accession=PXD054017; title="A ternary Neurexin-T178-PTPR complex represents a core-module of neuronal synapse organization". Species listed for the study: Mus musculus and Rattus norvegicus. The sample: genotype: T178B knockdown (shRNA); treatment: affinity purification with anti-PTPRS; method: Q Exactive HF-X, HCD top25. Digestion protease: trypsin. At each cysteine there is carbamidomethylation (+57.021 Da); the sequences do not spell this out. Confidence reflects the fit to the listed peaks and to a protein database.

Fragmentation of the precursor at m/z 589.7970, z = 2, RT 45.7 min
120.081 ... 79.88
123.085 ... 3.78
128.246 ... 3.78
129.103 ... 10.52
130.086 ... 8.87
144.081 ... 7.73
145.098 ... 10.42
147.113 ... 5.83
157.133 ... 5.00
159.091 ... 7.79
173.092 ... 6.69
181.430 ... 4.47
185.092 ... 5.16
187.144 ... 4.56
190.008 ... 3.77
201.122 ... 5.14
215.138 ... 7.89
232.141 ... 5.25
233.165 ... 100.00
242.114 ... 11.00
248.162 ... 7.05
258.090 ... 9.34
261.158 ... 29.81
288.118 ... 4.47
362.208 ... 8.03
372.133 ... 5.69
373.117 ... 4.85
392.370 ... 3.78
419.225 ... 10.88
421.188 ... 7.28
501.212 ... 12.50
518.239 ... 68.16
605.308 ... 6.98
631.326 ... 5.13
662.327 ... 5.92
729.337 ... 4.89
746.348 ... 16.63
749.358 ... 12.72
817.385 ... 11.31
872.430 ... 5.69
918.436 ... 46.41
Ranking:
* FITAS[Formyl]LPCNK (highly likely, 90%)
Modified residues: formylation on S5; Monoisotopic mass: 1177.5801 Da; Mass error: -0.6 ppm; Intensity explained: 79%; Cleavages seen: 8 of 9; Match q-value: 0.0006
Peak assignments:
120.081 ... 79.88 immonium F
123.085 ... 3.78 ?
128.246 ... 3.78 ?
129.103 ... 10.52 y1-H2O
130.086 ... 8.87 y1-NH3
144.081 ... 7.73 ?
145.098 ... 10.42 internal TA-CO
147.113 ... 5.83 y1
157.133 ... 5.00 ?
159.091 ... 7.79 ?
173.092 ... 6.69 internal TA
181.430 ... 4.47 ?
185.092 ... 5.16 ?
187.144 ... 4.56 internal IT-CO
190.008 ... 3.77 ?
201.122 ... 5.14 ?
215.138 ... 7.89 internal IT
232.141 ... 5.25 ?
233.165 ... 100.00 a2
242.114 ... 11.00 ?
248.162 ... 7.05 ?
258.090 ... 9.34 internal PC
261.158 ... 29.81 b2
288.118 ... 4.47 internal TAS[Formyl]
362.208 ... 8.03 b3
372.133 ... 5.69 internal PCN
373.117 ... 4.85 ?
392.370 ... 3.78 ?
419.225 ... 10.88 ?
421.188 ... 7.28 y3
501.212 ... 12.50 y4-NH3
518.239 ... 68.16 y4
605.308 ... 6.98 ?
631.326 ... 5.13 y5
662.327 ... 5.92 ?
729.337 ... 4.89 y6-NH3
746.348 ... 16.63 y6
749.358 ... 12.72 ?
817.385 ... 11.31 y7
872.430 ... 5.69 ?
918.436 ... 46.41 b8